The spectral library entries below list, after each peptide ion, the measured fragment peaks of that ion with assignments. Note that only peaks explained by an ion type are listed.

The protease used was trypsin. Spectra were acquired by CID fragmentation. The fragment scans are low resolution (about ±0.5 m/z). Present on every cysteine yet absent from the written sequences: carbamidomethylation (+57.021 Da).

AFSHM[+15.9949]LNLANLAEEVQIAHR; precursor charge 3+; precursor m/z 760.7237
312.10 (40)(y2) 383.13 (75)(y3) 496.23 (62)(y4) 526.91 (29)(y9++ or y14+++) 624.23 (100)(y5) 625.24 (32)(y5 isotope) 723.30 (89)(y6) 724.30 (46)(y6 isotope) 852.30 (53)(y7) 981.36 (91)(y8)
982.37 (58)(y8 isotope) 1052.40 (64)(y9) 1053.60 (86)(b19++) 1115.32 (32)(b10)
Posterior probability: 98%

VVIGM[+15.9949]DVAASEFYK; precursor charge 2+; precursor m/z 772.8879
586.30 (9)(y4) 631.20 (32)(b6) 632.15 (18)(b6 isotope) 674.31 (100)(y12++) 730.27 (20)(b7) 731.36 (9)(b7 isotope) 744.28 (21)(y6) 815.36 (30)(y7) 816.36 (14)(y7 isotope) 914.25 (22)(y8)
915.29 (10)(y8 isotope) 1233.38 (15)(y11) 1234.45 (15)(y11 isotope) 1346.48 (8)(y12) 1347.46 (8)(y12 isotope)
Posterior probability: 98%

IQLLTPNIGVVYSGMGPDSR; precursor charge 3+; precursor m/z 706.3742
474.15 (55)(y4) 531.12 (100)(y5) 574.82 (47)(b11++) 662.19 (24)(y6) 666.37 (23)(b6) 774.90 (38)(y15++) 794.16 (54)(b15++) 806.14 (26)(y8) 822.48 (64)(b16++) 938.64 (25)(y18++)
969.17 (23)(y9)
Posterior probability: 99%